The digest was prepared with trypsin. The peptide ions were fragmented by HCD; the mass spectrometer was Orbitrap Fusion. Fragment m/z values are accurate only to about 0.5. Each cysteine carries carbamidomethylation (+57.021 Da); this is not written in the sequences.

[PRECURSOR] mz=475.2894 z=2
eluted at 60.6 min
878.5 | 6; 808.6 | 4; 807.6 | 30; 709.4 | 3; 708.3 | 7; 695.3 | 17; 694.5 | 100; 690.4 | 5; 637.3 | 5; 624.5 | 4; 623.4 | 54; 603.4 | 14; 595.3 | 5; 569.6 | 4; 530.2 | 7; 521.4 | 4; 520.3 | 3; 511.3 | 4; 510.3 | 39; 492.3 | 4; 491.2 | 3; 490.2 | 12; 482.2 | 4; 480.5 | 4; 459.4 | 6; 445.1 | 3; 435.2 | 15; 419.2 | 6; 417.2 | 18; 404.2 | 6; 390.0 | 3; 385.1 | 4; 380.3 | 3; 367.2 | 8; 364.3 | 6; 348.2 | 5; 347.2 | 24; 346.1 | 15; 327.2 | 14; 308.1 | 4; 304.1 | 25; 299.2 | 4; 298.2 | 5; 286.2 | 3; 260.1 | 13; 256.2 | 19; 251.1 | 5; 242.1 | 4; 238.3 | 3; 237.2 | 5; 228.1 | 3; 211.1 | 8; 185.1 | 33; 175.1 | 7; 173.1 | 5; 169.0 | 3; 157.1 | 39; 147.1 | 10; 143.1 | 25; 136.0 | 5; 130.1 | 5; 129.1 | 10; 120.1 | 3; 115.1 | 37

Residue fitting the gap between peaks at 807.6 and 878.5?
It works out to 70.9, which fits alanine (A) (residue mass 71.0).

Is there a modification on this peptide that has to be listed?
The answer is no.

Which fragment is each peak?
147.1: y1 | 260.1: y2 | 347.2: y3 | 510.3: y4 | 623.4: y5 | 694.5: y6 | 807.6: y7 | 878.5: y8 | 143.1: b2 | 256.2: b3 | 327.2: b4 | 603.4: b6 | 690.4: b7 | 129.1: y1-H2O | 492.3: y4-H2O | 115.1: a2 | 228.1: a3 | 136.0: imm Y | 511.3: y4 isotope | 624.5: y5 isotope | 695.3: y6 isotope | 808.6: y7 isotope

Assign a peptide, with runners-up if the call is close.
1. AAIAIYSLK [0.99]

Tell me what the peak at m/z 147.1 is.
At m/z 147.1 the ion is y1, which denotes the last residue (K), charge 1+.

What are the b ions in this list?
b2, b3, b4, b6 and b7.

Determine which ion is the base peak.
It is y6 at m/z 694.5: the last 6 residues (AIYSLK), charge 1+.

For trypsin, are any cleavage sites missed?
Count: 0.